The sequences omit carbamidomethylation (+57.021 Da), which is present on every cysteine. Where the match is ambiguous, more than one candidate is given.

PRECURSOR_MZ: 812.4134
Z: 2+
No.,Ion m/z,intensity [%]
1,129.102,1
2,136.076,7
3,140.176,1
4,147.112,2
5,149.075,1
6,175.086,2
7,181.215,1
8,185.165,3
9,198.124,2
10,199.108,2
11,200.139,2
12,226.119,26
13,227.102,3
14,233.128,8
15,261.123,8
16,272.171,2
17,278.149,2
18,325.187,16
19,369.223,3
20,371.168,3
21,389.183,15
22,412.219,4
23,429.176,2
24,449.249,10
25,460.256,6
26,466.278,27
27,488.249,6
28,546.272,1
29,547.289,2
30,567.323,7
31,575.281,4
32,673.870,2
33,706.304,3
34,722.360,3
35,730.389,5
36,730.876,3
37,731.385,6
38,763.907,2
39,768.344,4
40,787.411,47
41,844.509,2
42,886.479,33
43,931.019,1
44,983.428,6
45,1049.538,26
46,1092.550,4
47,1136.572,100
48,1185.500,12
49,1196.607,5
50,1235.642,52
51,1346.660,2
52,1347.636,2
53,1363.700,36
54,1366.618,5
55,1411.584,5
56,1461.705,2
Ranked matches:
- YPQVSYVGYTPPPR [almost certain, 99%]
Molecular formula: C77H110N18O21; Calculated mass: 1622.8093 Da; Precursor error: +1.8 ppm; Explained intensity: 85%; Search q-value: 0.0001; Measured neutral mass: 1622.812 Da
Peak labels: 1136.572 y10; 1235.642 y11; 787.411 y7; 1363.700 y12; 886.479 y8; 466.278 y4; 226.119 int(PQ); 1049.538 y9; 325.187 int(PQV); 389.183 b3; 449.249 y4-NH3; 261.123 b2; 233.128 a2; 136.076 Imm-Y; 567.323 y5; 488.249 b4; 460.256 a4; 730.389 y6; 412.219 int(PQVS); 575.281 b5; 371.168 b3-H2O; 730.876 y13²⁺; 369.223 y3; 722.360 y13-NH3²⁺; 272.171 y2; 1346.660 y12-NH3; 198.124 int(PQ-CO); 547.289 a5; 199.108 int(TP)

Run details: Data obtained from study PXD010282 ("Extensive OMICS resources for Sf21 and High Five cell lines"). Organisms in this study: Spodoptera frugiperda and Trichoplusia ni. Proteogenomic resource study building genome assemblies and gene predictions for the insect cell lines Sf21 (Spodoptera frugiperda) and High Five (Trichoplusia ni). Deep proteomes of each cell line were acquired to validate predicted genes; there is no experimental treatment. The sample: strain: High Five; material: cells; extract: tryptic peptides, high pH reversed-phase prefractionated; method: MaxQuant Andromeda peak list, HCD FTMS. Protein cleavage by trypsin. Fragment m/z values are singly charged equivalents where a charge could be assigned, and as recorded otherwise.